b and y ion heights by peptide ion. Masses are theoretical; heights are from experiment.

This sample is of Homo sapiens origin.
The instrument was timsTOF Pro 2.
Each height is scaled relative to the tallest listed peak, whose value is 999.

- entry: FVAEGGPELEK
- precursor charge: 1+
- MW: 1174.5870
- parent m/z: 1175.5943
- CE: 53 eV
mz | abundance | label
518.282 | 575 | y4
561.267 | 927 | b6
615.335 | 411 | y5
672.356 | 999 | y6
729.378 | 685 | y7
787.362 | 803 | b8
900.446 | 594 | b9
1028.526 | 490 | y10

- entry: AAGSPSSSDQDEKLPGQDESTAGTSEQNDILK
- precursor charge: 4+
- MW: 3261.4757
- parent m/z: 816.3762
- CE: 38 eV
mz | abundance | label
260.197 | 851 | y2
287.135 | 962 | b4
373.281 | 624 | y3
473.746 | 840 | y8^2
488.308 | 777 | y4
552.780 | 909 | y10^2
558.252 | 719 | b7
588.299 | 666 | y11^2
602.351 | 613 | y5
645.284 | 751 | b8
687.313 | 660 | b14^2
730.409 | 386 | y6
764.350 | 999 | b16^2
828.379 | 925 | b17^2
859.452 | 370 | y7
945.440 | 608 | y18^2
946.484 | 328 | y8
950.414 | 698 | b19^2
1047.532 | 719 | y9
1104.553 | 809 | y10
1132.439 | 391 | b12
1175.590 | 370 | y11
1309.607 | 317 | y24^2
1373.618 | 560 | b14

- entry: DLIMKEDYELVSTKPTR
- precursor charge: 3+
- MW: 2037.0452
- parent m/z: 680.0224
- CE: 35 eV
mz | abundance | label
229.118 | 398 | b2
342.202 | 448 | b3
345.201 | 699 | y6^2
373.219 | 345 | y3
473.243 | 398 | b4
501.314 | 386 | y4
515.798 | 524 | y9^2
597.330 | 374 | y10^2
602.362 | 289 | y5
625.802 | 315 | b10^2
689.394 | 999 | y6
719.365 | 430 | y12^2
730.380 | 248 | b6
783.412 | 324 | y13^2
788.462 | 439 | y7
845.407 | 513 | b7
848.932 | 460 | y14^2
901.547 | 416 | y8
905.474 | 492 | y15^2
932.474 | 103 | b16^2
1008.471 | 250 | b8
1137.513 | 368 | b9